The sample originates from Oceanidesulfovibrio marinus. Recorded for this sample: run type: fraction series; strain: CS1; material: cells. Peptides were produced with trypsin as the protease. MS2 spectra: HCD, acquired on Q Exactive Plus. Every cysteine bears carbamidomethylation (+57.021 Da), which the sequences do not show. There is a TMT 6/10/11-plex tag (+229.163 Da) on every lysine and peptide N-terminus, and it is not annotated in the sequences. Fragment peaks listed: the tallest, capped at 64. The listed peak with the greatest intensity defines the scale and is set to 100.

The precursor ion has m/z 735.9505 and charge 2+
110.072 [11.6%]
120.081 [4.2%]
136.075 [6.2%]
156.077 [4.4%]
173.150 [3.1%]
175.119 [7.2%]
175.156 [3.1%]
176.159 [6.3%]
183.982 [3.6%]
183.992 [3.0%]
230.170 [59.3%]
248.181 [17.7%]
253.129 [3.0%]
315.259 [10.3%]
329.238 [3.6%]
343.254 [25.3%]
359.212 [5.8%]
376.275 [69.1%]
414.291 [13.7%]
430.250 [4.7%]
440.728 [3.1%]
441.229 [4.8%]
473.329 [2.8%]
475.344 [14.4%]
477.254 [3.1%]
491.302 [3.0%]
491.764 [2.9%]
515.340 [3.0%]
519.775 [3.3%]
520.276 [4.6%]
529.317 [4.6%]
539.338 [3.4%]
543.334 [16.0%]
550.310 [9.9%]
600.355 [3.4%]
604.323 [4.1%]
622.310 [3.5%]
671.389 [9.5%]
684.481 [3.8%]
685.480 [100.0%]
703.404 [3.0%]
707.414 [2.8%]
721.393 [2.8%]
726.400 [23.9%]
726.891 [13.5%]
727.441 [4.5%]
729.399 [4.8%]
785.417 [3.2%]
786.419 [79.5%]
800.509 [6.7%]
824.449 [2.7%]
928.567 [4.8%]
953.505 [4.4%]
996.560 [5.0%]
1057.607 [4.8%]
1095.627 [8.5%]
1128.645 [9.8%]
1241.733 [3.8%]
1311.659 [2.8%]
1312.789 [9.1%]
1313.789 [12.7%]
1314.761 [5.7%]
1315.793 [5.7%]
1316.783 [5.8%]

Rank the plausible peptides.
{"LAEQDPLVK": 0.99}

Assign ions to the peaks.
376.275 y(1)
475.344 y(2)
685.480 y(4)
800.509 y(5)
928.567 y(6)
1057.607 y(7)
1128.645 y(8)
343.254 b(1)
414.291 b(2)
543.334 b(3)
671.389 b(4)
786.419 b(5)
996.560 b(7)
1095.627 b(8)
315.259 a(1)
515.340 a(3)
727.441 parent-NH3 2+
230.170 whole tag

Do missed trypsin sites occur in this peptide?
None present.

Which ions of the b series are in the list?
b1, b2, b3, b4, b5, b7 and b8.

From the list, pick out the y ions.
y1, y2, y4, y5, y6, y7 and y8.

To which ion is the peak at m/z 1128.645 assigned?
m/z 1128.645: y(8), the last 8 residues (AEQDPLVK), charge 1+.